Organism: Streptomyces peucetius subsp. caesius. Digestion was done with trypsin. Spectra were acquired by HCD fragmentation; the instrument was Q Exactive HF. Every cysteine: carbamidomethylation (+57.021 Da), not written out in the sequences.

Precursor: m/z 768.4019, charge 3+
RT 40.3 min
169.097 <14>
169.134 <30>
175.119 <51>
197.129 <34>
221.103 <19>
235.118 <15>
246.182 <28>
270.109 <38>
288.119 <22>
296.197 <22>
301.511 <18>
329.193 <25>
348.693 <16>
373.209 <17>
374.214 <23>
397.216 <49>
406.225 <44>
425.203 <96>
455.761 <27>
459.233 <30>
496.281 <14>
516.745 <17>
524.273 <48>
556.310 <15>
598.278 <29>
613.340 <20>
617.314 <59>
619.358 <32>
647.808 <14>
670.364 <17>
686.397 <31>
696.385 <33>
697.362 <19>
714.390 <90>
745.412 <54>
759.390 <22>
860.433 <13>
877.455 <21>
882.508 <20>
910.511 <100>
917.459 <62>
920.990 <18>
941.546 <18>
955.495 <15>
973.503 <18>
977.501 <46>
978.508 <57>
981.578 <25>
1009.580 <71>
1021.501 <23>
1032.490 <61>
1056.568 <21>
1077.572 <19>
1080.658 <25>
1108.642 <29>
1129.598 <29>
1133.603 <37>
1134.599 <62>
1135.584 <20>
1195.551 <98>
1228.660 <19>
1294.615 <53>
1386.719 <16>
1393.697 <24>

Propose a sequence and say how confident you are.
RAGISAGTPVVVYDGDKGWGAAR, high

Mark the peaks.
910.51,b10
1195.55,y11
714.39,b8
1009.58,b11
917.46,y9
1032.49,y10
617.31,y6
745.41,y7
1294.62,y12
175.12,y1
397.22,b9-H2O++
406.23,b9++
197.13,internal-PV
696.39,b8-H2O
686.40,a8
459.23,y9++
169.13,internal-PV-CO
598.28,y11++
1108.64,b12
455.76,b10++
1080.66,a12
981.58,a11
1393.70,y13
374.21,y4
296.20,internal-PVV
613.34,b7
697.36,b8-NH3
373.21,y7++
516.75,y10++
348.69,b8-H2O++
1386.72,b14
647.81,y12++
496.28,b11-H2O++
860.43,y8

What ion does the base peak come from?
m/z: 910.511 | Ion: b10 | Description: the first 10 residues (RAGISAGTPV), charge 1+